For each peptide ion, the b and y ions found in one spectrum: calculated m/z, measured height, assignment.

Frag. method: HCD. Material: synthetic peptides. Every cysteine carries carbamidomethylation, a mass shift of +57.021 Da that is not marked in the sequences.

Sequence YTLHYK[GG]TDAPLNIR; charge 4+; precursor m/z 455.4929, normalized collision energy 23
175.119 50 y1
201.627 10 y3 2+
258.134 10 b4 2+
265.118 60 b2
288.203 120 y2
306.695 420 y5 2+
342.214 40 y6 2+
402.246 999 y3
403.196 60 b9 3+
435.547 210 b10 3+
473.242 20 b11 3+
481.256 20 y11 3+
511.259 30 b7 2+
515.261 30 b4
515.330 330 y4
518.951 60 y12 3+
552.634 90 y13 3+
568.772 50 b8 2+
604.291 699 b9 2+
612.383 250 y5
652.817 130 b10 2+
678.325 20 b5
683.420 20 y6
709.359 50 b11 2+
766.381 10 b12 2+
920.462 10 b6
1021.510 10 b7

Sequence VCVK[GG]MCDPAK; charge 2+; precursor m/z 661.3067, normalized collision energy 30
147.113 170 y1
218.150 70 y2
260.106 909 b2
315.203 759 y3
359.175 130 b3
430.230 100 y4
482.223 60 y7 2+
531.757 250 y8 2+
590.260 310 y5
601.313 80 b4
611.773 559 y9 2+
721.301 779 y6
732.353 80 b5
892.384 40 b6
963.439 999 y7
1007.411 180 b7
1062.507 939 y8
1175.501 30 b9
1222.538 100 y9

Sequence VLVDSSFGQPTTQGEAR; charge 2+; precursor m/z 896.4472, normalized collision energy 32
175.119 50 y1
213.160 360 b2
246.156 90 y2
312.228 30 b3
427.255 50 b4
432.220 80 y4
514.287 10 b5
560.279 50 y5
601.319 20 b6
661.326 70 y6
748.388 10 b7
762.374 30 y7
805.409 10 b8
859.427 999 y8
933.468 10 b9
987.485 90 y9
1044.507 420 y10
1191.575 220 y11
1278.607 140 y12
1365.639 140 y13
1480.666 160 y14
1579.735 70 y15

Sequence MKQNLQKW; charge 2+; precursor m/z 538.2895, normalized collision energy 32
205.097 999 y1
260.143 525 b2
333.192 898 y2
388.201 508 b3
461.251 220 y3
472.769 711 y7 2+
502.244 152 b4
615.328 339 b5
688.378 457 y5
743.387 372 b6
816.436 762 y6
871.482 372 b7
944.531 339 y7

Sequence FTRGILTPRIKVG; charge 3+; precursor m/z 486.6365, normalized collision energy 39
175.108 160 y2
249.123 30 b2
288.169 20 b5 2+
303.203 40 y3
335.224 50 y6 2+
395.235 30 b7 2+
405.224 80 b3
462.246 100 b4
521.811 240 b9 2+
572.388 30 y5
575.330 460 b5
578.353 110 b10 2+
642.401 999 b11 2+
655.917 60 y12 2+
669.441 490 y6
688.414 310 b6
770.488 120 y7
789.462 100 b7
883.572 40 y8
1053.678 20 y10